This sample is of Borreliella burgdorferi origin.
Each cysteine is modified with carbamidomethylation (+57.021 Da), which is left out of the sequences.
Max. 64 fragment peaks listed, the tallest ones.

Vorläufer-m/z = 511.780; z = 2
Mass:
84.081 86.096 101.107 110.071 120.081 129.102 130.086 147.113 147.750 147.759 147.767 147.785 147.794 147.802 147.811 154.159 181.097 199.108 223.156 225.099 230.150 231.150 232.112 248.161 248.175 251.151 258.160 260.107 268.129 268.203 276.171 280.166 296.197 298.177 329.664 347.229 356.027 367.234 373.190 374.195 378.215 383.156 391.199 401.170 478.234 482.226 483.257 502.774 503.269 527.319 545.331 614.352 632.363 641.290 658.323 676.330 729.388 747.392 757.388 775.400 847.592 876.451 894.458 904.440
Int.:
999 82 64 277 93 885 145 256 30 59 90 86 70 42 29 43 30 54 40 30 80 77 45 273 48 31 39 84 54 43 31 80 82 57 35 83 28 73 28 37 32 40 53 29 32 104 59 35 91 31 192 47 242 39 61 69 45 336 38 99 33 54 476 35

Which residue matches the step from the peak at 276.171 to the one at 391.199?
Difference 115.028, in line with asparagine (N) with deamidation (residue mass 115.027).

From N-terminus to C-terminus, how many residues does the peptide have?
8 amino acid residues.

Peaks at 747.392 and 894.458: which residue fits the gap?
The spacing comes out at 147.066. That corresponds to phenylalanine (F), residue mass 147.068.

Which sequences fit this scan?
* KFN(+0.98)KLEN(+0.98)K, 99%

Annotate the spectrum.
84.081	K-NH3 immonium
86.096	L/I immonium
101.107	a1
120.081	F immonium
129.102	y1-H2O
130.086	y1-NH3
147.113	y1
248.175	a2
251.151	b4-H2O^2
258.160	b2-H2O
276.171	b2
373.190	b3-H2O
374.195	y6^2
391.199	b3
502.774	parent-H2O^2
503.269	parent-NH3^2
729.388	y6-H2O
747.392	y6
876.451	b7
894.458	y7

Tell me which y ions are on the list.
y1, y6 and y7.

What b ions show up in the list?
b2, b3 and b7.

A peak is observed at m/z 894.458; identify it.
m/z 894.458 is labelled y7, which refers to the last 7 residues (FNKLENK), charge 1+.